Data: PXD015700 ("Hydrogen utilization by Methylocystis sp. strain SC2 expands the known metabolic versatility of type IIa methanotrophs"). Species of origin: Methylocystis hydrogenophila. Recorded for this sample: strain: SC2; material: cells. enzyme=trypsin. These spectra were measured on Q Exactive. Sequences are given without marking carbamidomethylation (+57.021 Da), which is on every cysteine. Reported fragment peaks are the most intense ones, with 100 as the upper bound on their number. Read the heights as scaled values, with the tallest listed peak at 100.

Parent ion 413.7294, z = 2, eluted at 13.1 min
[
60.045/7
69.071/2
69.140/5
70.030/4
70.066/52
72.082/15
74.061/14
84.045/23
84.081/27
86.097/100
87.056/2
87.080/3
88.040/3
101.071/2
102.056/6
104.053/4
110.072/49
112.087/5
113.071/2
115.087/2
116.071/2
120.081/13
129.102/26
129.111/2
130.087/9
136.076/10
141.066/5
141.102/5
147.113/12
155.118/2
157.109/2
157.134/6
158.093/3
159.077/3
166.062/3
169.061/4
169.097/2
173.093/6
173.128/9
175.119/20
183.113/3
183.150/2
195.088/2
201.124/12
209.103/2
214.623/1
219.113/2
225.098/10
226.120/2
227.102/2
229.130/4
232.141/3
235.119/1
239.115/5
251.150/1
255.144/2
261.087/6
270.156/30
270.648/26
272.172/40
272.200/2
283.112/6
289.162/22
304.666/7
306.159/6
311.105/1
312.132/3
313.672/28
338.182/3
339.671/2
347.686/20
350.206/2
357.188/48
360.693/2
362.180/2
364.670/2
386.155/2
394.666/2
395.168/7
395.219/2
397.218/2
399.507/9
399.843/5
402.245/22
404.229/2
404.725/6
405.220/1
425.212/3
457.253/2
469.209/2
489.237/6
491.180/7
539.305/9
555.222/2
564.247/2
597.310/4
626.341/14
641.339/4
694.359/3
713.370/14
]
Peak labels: 86.097: immonium L/I, 110.072: immonium H, 357.188: y7 2+, 270.156: y5 2+, 313.672: y6 2+, 402.245: y4, 289.162: y3, 175.119: y1, 713.370: y7, 626.341: y6, 201.124: b2, 225.098: internal-SH, 173.128: a2, 539.305: y5, 304.666: y6-H2O 2+, 60.045: immonium S, 404.725: parent-H2O 2+, 112.087: immonium R-NH3, 425.212: b4, 183.113: b2-H2O, 232.141: y2, 312.132: internal-SSH, 158.093: y1-NH3, 338.182: internal-SHI, 397.218: a4, 157.109: y1-H2O, 251.150: internal-HI, 405.220: parent-NH3 2+
Candidate: ISSHIGGR
Probability: 0.99
Competing matches: nothing close
Modifications: none | Calculated monoisotopic mass: 825.4457 Da | Bond coverage: 7 of 7 | Neutral mass: 825.444 Da | Order taken from the database: none